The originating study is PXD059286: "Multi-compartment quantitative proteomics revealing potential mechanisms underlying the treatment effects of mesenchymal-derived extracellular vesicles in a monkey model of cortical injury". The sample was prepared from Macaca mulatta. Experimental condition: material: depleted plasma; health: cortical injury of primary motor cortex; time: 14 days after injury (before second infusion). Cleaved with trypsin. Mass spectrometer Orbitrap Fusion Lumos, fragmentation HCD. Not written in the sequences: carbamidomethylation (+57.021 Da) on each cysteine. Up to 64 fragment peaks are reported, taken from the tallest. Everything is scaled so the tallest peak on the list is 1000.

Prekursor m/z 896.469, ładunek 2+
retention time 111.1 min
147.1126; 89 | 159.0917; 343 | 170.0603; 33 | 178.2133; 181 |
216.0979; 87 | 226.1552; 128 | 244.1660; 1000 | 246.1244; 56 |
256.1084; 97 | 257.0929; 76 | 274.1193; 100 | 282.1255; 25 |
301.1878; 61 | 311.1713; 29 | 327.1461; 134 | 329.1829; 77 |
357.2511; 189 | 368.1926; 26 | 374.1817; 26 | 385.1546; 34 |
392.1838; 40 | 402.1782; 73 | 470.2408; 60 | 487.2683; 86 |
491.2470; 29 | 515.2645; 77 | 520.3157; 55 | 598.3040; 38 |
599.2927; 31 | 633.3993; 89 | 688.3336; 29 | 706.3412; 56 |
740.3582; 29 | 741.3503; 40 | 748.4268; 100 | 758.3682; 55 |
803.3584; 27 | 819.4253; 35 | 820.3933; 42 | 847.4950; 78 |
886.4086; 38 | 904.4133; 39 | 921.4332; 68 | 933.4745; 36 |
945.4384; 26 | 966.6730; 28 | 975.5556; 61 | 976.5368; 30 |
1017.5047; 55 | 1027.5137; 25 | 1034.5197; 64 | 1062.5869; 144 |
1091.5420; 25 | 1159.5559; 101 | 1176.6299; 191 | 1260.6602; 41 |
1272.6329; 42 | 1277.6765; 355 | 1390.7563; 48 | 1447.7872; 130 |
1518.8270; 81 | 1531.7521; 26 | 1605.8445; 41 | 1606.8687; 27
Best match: WSAGLTNSQVDLYIPK [almost certain]
Mods: none; Formula: C82H126N20O25; Calculated monoisotopic mass: 1790.9203 Da; Share of listed intensity explained: 75%; Bonds covered: 15 of 15; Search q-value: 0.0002
Peak identities: 147.1126 -> y1; 244.1660 -> y2; 357.2511 -> y3; 520.3157 -> y4; 633.3993 -> y5; 748.4268 -> y6; 847.4950 -> y7; 975.5556 -> y8; 1062.5869 -> y9; 1176.6299 -> y10; 1277.6765 -> y11; 1390.7563 -> y12; 1447.7872 -> y13; 1518.8270 -> y14; 1605.8445 -> y15; 274.1193 -> b2; 402.1782 -> b4; 515.2645 -> b5; 945.4384 -> b9; 1272.6329 -> b12; 226.1552 -> y2-H2O; 1260.6602 -> y11-NH3; 256.1084 -> b2-H2O; 327.1461 -> b3-H2O; 598.3040 -> b6-H2O; 1531.7521 -> b14-NH3; 246.1244 -> a2; 374.1817 -> a4; 487.2683 -> a5; 216.0979 -> int. TN; 311.1713 -> int. LTN-H2O; 329.1829 -> int. LTN; 392.1838 -> int. DLY; 159.0917 -> W immonium